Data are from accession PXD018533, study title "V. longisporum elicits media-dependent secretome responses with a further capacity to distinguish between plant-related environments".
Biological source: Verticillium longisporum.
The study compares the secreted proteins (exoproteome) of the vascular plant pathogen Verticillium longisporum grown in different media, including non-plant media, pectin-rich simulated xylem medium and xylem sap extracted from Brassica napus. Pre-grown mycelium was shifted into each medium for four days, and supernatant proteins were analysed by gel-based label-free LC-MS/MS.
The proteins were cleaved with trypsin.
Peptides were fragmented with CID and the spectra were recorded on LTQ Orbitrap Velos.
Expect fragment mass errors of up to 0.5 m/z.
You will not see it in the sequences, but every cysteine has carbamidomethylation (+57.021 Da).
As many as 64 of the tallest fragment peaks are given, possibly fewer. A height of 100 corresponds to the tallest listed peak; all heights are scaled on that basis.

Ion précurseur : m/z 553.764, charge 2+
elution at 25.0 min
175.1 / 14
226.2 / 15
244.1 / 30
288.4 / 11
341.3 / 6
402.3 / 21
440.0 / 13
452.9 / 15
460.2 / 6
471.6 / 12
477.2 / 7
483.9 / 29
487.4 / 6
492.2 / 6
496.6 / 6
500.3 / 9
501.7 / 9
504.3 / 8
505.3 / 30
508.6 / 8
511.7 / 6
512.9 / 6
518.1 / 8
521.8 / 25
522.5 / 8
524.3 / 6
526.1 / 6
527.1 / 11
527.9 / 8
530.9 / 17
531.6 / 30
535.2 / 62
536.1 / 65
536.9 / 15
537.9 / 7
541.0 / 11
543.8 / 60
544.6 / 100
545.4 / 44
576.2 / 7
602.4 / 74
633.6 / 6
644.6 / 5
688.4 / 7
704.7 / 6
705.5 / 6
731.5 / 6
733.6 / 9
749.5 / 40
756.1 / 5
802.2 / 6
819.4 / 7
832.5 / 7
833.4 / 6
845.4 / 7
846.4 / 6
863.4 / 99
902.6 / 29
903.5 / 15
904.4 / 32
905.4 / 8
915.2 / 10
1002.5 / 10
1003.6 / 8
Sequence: NENFAENIR
Certainty: 99%
Other possibilities: none
Molecular formula: C46H71N15O17; Monoisotopic mass: 1105.5152 Da; Explained intensity: 41%; Bond coverage: 7 of 8; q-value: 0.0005; Measured neutral mass: 1105.513 Da
Explained peaks:
| m/z | ion |
|---|---|
| 175.1 | y_1 |
| 226.2 | b_2-H2O |
| 244.1 | b_2 |
| 288.4 | y_2 |
| 341.3 | b_3-NH3 |
| 402.3 | y_3 |
| 477.2 | a_4 |
| 487.4 | b_4-H2O |
| 505.3 | b_4 |
| 544.6 | precursor-H2O++ |
| 576.2 | b_5 |
| 602.4 | y_5 |
| 688.4 | b_6-NH3 |
| 731.5 | y_6-H2O |
| 749.5 | y_6 |
| 819.4 | b_7 |
| 845.4 | y_7-H2O |
| 863.4 | y_7 |